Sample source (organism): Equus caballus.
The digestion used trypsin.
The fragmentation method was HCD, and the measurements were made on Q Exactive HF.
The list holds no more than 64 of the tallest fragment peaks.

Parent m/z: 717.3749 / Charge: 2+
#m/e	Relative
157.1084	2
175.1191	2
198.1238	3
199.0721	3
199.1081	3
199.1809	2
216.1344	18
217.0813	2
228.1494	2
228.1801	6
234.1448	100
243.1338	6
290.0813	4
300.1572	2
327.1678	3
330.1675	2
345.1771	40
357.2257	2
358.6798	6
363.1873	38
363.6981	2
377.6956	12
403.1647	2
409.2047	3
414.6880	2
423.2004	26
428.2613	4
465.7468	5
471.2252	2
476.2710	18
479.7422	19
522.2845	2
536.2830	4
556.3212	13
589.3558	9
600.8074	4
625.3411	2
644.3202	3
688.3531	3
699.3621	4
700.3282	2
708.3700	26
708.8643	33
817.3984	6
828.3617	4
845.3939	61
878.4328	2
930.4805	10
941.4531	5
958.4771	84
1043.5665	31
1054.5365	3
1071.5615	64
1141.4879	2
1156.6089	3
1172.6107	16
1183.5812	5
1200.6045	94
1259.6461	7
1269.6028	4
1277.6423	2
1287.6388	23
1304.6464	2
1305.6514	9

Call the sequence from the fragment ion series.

Charge 2+ and m/z 717.3749 put the neutral mass of the precursor at 1432.735 Da.

From a start of water plus a proton (19.018), the y ions read from the C-terminal end:
y2 234.1448: +215.1270 = a gap consistent with K + S
y3 363.1873: +129.0425 = E
y4 476.2710: +113.0837 = L/I
y5 589.3558: +113.0848 = L/I
y7 878.4328: +289.0770 = a gap consistent with C(+57.02) + E
y(n) 1277.6423: +399.2095 = a stretch of undetermined residues
The whole peptide (MH+) lies 156.10 above the last y ion, matching R

b ladder, read from the N-terminal end, beginning with a proton (1.007):
b(n) 357.2257: +356.2184 = a stretch of undetermined residues
b(n) 428.2613: +71.0356 = A
b(n) 556.3212: +128.0599 = Q
b(n) 845.3939: +289.0727 = a gap consistent with C(+57.02) + E
b(n) 958.4771: +113.0832 = L/I
b(n) 1071.5615: +113.0844 = L/I
b(n) 1200.6045: +129.0430 = E
b(n) 1287.6388: +87.0343 = S
From: last b ion; to: whole peptide (MH+ - H2O); difference: 128.09 = K

b 357.2257 plus y 1277.6423 differs from the neutral mass plus two protons by 200.12 = a gap consistent with L/I + S, or T + V

The steps fix R<gap 200.12>AQ<gap 289.0727>LLESK, where a mass stands for residues that they leave open. I and L are not distinguished.

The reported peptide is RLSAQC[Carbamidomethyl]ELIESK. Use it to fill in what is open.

200.12 = LS (calculated 200.116)
289.0727 = C[Carbamidomethyl]E (calculated 289.073)
Calculated mass 1432.734 Da; observed 1432.735 Da.

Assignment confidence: 0.99
Annotated peaks: 234.1448: y2; 363.1873: y3; 476.2710: y4; 589.3558: y5; 878.4328: y7; 1277.6423: y11; 357.2257: b3; 428.2613: b4; 556.3212: b5; 358.6798: b6^2; 845.3939: b7; 423.2004: b7^2; 958.4771: b8; 479.7422: b8^2; 1071.5615: b9; 536.2830: b9^2; 1200.6045: b10; 600.8074: b10^2; 1287.6388: b11; 644.3202: b11^2; 216.1344: y2-18; 345.1771: y3-18; 828.3617: b7-17; 414.6880: b7-17^2; 941.4531: b8-17; 471.2252: b8-17^2; 1054.5365: b9-17; 1183.5812: b10-17; 817.3984: a7; 930.4805: a8; 1043.5665: a9; 1172.6107: a10; 1259.6461: a11; 708.3700: parent-18^2; 708.8643: parent-17^2; 199.0721: ES-18 internal; 217.0813: ES internal; 243.1338: EL internal; 290.0813: C[Carbamidomethyl]E internal; 330.1675: IES internal; 403.1647: C[Carbamidomethyl]EL internal